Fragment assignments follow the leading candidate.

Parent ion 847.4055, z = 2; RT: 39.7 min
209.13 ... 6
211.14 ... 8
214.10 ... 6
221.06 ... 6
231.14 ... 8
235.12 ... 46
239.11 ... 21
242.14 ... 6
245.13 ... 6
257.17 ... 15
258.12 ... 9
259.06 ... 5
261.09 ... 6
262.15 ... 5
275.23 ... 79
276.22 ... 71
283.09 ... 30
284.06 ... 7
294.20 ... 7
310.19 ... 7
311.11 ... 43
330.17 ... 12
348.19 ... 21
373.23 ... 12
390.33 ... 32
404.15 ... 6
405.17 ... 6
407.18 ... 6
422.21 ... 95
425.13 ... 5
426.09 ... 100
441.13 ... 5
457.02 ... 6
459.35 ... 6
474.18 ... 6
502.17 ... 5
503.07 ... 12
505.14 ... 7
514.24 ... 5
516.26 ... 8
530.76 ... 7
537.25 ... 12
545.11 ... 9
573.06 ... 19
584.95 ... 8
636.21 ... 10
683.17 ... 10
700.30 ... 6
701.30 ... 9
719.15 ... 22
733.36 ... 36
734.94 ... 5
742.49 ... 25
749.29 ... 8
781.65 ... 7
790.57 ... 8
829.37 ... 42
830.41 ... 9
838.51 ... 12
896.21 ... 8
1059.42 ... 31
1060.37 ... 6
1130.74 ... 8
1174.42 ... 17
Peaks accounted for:
- 211.14: b2
- 245.13: y2-NH3
- 262.15: y2
- 330.17: b3-H2O
- 348.19: b3
- 373.23: y3-NH3
- 390.33: y3
- 502.17: b5-H2O
- 505.14: y4
- 636.21: y5
- 733.36: y12-H2O++
- 742.49: y12++
- 749.29: y6
- 838.51: precursor-H2O++
- 1059.42: y8
- 1060.37: y8 M+1
- 1174.42: y9
Hits:
  LPHTADYFLMDQSR (0.99)
Theoretical neutral mass: 1692.7930 Da
Precursor mass error: +2.0 ppm
Backbone bonds with an ion: 9 of 13
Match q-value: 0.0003
Source protein: ESX secretion system protein YukB (yukB, C0SPA7)
Residues: 1054-1067
Organism: Bacillus subtilis
Neutral mass: 1692.796 Da
Stretches of unproven order: L1-P2, T4-A5, Y7-F8, S13-R14

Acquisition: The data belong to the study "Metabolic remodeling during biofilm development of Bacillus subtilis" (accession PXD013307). The sample was sourced from Bacillus subtilis subsp. subtilis NCIB 3610 = ATCC 6051 = DSM 10. The sample: strain: NCIB 3610; material: pellicle biofilm cells; time: 28 h. enzyme=trypsin. Fragmentation type: HCD. Expect fragment mass errors of up to 0.5 m/z.